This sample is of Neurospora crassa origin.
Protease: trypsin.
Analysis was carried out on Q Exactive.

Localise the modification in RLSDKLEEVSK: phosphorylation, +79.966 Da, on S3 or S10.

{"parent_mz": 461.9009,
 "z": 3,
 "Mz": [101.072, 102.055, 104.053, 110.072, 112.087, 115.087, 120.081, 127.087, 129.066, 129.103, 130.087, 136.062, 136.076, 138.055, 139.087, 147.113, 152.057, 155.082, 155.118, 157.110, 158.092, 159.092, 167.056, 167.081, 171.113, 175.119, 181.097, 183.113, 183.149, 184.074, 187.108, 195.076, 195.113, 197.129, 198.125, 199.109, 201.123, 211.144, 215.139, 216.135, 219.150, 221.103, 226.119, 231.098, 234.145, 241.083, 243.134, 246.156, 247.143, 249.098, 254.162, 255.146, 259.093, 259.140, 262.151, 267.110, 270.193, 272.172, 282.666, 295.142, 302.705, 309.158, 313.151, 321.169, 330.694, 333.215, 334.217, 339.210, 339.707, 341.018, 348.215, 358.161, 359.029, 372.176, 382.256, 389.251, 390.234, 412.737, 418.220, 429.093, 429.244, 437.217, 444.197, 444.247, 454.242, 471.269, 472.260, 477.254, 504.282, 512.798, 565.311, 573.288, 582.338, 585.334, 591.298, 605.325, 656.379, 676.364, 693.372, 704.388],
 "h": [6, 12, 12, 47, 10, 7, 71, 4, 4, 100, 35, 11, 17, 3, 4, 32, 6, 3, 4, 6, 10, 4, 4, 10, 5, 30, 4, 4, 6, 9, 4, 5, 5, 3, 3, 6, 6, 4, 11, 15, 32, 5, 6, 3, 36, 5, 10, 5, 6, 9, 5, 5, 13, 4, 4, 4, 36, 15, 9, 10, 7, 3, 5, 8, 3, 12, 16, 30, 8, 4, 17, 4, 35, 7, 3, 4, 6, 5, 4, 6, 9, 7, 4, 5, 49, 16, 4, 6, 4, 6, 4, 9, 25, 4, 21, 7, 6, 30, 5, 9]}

y2 at 234.145, y3 at 333.215 and y5 at 591.298: consistent with S3, not with S10. Site: S3. Peptide: RLS[+79.9663]DKLEEVSK.

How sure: high
Peaks accounted for: {"y1-H2O": 129.103, "b4-H3PO4": 454.242, "b2": 270.193, "y2": 234.145, "y1-NH3": 130.087, "y1": 147.113, "b3-H3PO4": 339.210, "b5-H3PO4": 582.338, "y5": 591.298, "b6-H3PO4(2+)": 348.215, "y2-H2O": 216.135, "y3": 333.215, "imm(E)": 102.055, "imm(R-NH3)": 112.087, "p-H3PO4(3+)": 429.244, "y5-H2O": 573.288, "y6": 704.388, "y9(3+)": 372.176, "b8-H3PO4(2+)": 477.254, "y4-H2O": 444.247, "b7-H3PO4(2+)": 412.737, "int(EEV)": 358.161, "y10-H3PO4(2+)": 565.311, "b2-NH3(2+)": 127.087}